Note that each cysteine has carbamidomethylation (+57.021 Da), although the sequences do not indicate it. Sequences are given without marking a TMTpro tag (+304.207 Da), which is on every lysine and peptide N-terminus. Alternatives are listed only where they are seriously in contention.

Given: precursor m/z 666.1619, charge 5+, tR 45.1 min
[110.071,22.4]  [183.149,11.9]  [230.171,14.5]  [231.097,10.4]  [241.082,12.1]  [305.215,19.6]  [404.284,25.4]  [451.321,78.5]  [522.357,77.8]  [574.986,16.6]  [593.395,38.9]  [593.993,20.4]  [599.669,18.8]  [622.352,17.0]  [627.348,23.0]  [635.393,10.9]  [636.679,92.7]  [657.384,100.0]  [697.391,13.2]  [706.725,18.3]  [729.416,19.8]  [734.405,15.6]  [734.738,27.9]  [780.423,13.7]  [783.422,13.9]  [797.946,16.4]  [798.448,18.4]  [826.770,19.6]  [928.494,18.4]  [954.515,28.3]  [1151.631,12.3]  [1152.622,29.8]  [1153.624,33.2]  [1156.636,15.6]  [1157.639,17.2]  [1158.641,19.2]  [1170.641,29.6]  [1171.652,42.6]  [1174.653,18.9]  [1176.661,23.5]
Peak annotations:
m/z 451.321: y1
m/z 522.357: y2
m/z 593.395: y3
m/z 404.284: b1
m/z 622.352: b8^2
m/z 729.416: b10^2
m/z 797.946: b11^2
m/z 574.986: b12^3
m/z 593.993: b13^3
m/z 954.515: b14^2
m/z 636.679: b14^3
m/z 706.725: b16^3
m/z 783.422: b18^3
m/z 231.097: internal-TE
m/z 110.071: imm H
m/z 305.215: whole tag
m/z 798.448: b11^2 isotope
Call: VTRPQELDLTHQGQPITEEEQAAK
Conf.: almost certain
Mods: only the fixed ones
Elemental formula: C131[13C]14H238N36[15N]4O48
Theoretical neutral mass: 3325.7763 Da
Precursor error: -1.0 ppm
Intensity explained: 50%
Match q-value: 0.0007
Species: Homo sapiens
Residues the ladder does not order: T2-D8, L9-T10, P15-I16, T17-E18, E19-Q21

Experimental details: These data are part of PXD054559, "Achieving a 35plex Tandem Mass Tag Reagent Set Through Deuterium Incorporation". Species sampled: Homo sapiens. enzyme=trypsin. Fragmented using HCD.